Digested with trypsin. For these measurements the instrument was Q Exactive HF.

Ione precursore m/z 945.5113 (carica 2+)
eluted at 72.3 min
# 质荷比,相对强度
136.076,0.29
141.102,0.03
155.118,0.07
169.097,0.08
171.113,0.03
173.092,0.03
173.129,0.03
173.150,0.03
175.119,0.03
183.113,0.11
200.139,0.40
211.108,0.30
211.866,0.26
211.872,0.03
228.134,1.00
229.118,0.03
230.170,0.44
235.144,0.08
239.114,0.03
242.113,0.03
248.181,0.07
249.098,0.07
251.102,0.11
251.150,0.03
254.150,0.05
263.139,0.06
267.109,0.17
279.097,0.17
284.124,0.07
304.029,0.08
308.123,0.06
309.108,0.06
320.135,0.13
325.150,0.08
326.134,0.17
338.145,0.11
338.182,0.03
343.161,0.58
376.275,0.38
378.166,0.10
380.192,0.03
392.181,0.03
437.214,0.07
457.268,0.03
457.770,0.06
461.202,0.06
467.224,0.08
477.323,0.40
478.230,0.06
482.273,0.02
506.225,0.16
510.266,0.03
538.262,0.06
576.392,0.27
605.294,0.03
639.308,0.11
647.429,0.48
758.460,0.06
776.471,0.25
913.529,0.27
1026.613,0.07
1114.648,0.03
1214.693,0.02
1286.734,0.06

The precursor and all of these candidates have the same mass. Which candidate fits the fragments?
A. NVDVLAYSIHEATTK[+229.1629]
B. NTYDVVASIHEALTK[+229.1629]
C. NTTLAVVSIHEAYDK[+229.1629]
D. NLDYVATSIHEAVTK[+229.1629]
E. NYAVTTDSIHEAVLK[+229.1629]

(D)

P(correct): 99%
Peak identities: 136.076 immonium Y | 171.113 int VA | 173.092 int AT | 200.139 a2 | 211.108 b2-NH3 | 228.134 b2 | 229.118 int LD | 230.170 tag ion | 235.144 int YV-CO | 239.114 int HE-CO | 249.098 int HE-H2O | 251.102 int DY-CO | 251.150 int IH | 263.139 int YV | 267.109 int HE | 279.097 int DY | 320.135 int HEA-H2O | 325.150 b3-H2O | 326.134 b3-NH3 | 338.145 int HEA | 338.182 int SIH | 343.161 b3 | 376.275 y1 | 378.166 int DYV | 380.192 int IHE | 392.181 int LDY | 437.214 int HEAV | 467.224 int SIHE | 477.323 y2 | 478.230 a4 | 506.225 b4 | 576.392 y3 | 605.294 b5 | 647.429 y4 | 758.460 y5-H2O | 776.471 y5 | 913.529 y6 | 1026.613 y7 | 1214.693 y9